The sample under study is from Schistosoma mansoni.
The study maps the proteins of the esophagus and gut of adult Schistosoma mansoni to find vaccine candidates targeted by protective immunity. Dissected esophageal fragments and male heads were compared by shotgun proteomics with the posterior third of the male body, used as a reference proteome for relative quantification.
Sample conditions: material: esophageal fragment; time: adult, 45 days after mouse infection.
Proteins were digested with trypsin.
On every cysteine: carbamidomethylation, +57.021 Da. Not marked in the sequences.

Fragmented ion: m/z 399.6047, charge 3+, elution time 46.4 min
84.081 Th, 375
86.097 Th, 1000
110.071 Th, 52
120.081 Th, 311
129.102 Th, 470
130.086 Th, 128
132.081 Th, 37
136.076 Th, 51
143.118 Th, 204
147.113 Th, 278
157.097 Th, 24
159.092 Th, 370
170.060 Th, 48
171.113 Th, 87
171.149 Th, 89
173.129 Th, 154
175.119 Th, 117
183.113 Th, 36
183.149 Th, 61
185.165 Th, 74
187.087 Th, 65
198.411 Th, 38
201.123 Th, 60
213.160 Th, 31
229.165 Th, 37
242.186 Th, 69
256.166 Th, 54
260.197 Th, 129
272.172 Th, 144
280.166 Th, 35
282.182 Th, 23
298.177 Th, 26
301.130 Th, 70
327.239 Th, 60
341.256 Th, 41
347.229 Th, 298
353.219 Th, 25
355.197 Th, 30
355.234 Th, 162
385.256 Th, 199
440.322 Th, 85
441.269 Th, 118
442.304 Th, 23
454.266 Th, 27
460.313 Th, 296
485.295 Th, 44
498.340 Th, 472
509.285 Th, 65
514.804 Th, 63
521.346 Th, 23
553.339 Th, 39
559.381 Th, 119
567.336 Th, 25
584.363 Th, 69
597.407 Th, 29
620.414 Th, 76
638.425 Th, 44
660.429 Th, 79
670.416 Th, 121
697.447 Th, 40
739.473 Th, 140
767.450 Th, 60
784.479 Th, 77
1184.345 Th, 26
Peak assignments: 147.113 y1 +K, 260.197 y2 +I, 347.229 y3 +S, 460.313 y4 +I, 559.381 y5 +V, 660.429 y6 +T, 242.186 b2 +IK, 341.256 b3 +V, 440.322 b4 +V, 638.425 b6 +PT, 129.102 y1-H2O, 130.086 y1-NH3, 442.304 y4-H2O, 739.473 y7-H2O, 620.414 b6-H2O, 280.166 int(VPT-H2O), 298.177 int(VPT), 327.239 int(KVV), 84.081 imm. K-NH3, 86.097 imm. L/I
Proposed peptide: IKVVPTVISIK
Match confidence: firm
Calculated mass: 1195.7904 Da; Precursor mass error: +1.6 ppm; Intensity explained: 49%; Bonds covered: 9 of 10; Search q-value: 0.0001; Measured neutral mass: 1195.792 Da